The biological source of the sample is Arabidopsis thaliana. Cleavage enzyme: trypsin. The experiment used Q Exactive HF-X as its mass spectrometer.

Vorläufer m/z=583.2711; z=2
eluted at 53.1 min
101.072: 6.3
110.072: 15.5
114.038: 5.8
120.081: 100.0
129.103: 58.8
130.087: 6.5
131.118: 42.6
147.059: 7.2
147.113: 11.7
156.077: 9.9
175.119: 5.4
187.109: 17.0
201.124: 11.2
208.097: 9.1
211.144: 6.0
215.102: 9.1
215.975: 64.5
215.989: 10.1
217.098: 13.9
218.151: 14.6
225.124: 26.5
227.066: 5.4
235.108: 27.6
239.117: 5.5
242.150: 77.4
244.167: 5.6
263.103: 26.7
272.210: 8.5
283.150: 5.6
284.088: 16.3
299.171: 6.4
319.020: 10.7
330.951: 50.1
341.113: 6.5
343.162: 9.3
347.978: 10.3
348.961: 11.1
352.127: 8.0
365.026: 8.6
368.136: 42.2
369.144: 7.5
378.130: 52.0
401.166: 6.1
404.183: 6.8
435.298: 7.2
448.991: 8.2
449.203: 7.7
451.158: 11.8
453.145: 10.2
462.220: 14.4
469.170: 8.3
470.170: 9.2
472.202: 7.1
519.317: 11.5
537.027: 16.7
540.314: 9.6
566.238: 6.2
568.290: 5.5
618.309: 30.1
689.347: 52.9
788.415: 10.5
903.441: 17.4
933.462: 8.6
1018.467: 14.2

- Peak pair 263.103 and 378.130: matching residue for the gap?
  Observed 115.027, residue mass 115.027, matched to aspartate (D).

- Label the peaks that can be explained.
  y(1) +K (147.113), y(2) +A (218.151), y(4) +DE (462.220), y(6) +GV (618.309), y(7) +A (689.347), y(8) +V (788.415), y(9) +D (903.441), y(10) +D (1018.467), b(2) +FD (263.103), b(3) +D (378.130), y(1)-H2O (129.103), y(1)-NH3 (130.087), y(2)-NH3 (201.124), a(2) (235.108), int DVAG (343.162), int DDVA (401.166), imm F (120.081)

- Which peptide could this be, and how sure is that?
  FDDVAGVDEAK (near certain)

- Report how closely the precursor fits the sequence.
  m/z (calc) = 583.2722; error = -1.9 ppm.